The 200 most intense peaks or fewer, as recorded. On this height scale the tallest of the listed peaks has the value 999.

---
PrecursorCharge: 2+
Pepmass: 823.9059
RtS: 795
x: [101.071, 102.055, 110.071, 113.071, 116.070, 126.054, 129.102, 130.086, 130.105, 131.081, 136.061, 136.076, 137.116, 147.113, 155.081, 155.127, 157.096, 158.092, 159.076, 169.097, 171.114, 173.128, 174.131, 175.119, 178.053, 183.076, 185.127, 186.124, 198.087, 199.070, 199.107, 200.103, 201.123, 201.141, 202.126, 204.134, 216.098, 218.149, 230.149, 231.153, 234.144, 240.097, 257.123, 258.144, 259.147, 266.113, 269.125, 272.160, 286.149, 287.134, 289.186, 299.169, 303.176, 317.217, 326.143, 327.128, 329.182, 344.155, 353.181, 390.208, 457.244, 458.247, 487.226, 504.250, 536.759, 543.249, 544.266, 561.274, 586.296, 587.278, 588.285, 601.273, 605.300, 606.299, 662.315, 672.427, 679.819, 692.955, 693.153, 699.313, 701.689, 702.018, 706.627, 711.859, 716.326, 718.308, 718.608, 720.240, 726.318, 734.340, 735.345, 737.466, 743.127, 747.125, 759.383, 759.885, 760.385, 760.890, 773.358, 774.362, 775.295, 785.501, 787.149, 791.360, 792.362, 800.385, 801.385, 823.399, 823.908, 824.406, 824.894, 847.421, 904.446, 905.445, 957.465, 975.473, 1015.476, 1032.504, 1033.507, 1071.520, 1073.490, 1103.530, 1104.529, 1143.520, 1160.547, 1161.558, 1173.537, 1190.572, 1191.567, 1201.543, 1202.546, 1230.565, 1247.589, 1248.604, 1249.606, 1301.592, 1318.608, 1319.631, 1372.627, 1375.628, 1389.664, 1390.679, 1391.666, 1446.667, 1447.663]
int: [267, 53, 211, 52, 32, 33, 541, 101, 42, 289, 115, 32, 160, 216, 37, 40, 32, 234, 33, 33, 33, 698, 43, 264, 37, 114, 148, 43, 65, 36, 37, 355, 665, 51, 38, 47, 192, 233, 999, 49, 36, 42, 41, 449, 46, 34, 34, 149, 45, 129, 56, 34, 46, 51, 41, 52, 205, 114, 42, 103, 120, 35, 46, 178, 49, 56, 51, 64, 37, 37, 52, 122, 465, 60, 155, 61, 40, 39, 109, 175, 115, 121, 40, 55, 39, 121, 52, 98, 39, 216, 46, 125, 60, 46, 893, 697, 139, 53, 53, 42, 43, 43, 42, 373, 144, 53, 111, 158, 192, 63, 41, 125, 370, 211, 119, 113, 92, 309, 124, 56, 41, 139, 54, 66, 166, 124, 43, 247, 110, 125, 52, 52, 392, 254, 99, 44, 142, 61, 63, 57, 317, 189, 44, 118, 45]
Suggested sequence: (cam)-TVAQSQQLETNSQR
Est. probability: 0.60
Other candidates: TVAQSQQLE(cam)TNSQR (confidence 0.10); anything else (confidence 0.30)
Fragment ions (top candidate): {"101.071": "Q immonium", "102.055": "E immonium", "131.081": "a1", "158.092": "y1-NH3", "159.076": "b1", "175.119": "y1", "230.149": "a2", "231.153": "a2 13C", "258.144": "b2", "259.147": "b2 13C", "269.125": "internal AQS-H2O", "286.149": "y2-NH3", "287.134": "internal AQS", "299.169": "internal VAQ", "303.176": "y2", "326.143": "internal QSQ-H2O", "329.182": "b3", "344.155": "internal QSQ", "390.208": "y3", "457.244": "b4", "458.247": "b4 13C", "487.226": "y4-NH3", "504.250": "y4", "544.266": "b5", "587.278": "y5-H2O", "605.300": "y5", "606.299": "y5 13C", "716.326": "y6-H2O", "734.340": "y6", "735.345": "y6 13C", "800.385": "b7", "823.908": "precursor²⁺", "824.406": "precursor²⁺ 13C", "847.421": "y7", "957.465": "y8-H2O", "975.473": "y8", "1103.530": "y9", "1104.529": "y9 13C", "1173.537": "y10-NH3", "1190.572": "y10", "1191.567": "y10 13C", "1301.592": "y11-NH3", "1318.608": "y11", "1372.627": "y12-NH3", "1389.664": "y12", "1390.679": "y12 13C"}

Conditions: Source species: Homo sapiens. SILAC-labelled 293T nuclear extract; pull-down with biotinylated H2A or H2AK119ub1 mononucleosomes on streptavidin beads; light and heavy eluates combined, in-gel digested; nano-LC-MS/MS on Easy nLC 1000 with Q Exactive. Conditions of this sample: strain: HEK293T; material: nuclear extract pull-down; extract: mononucleosome pull-down, in-gel digest; bait: H2AK119ub1 mononucleosome and unmodified H2A mononucleosome mixed. Cleavage enzyme: trypsin. Spectra from Q Exactive, fragmentation method HCD.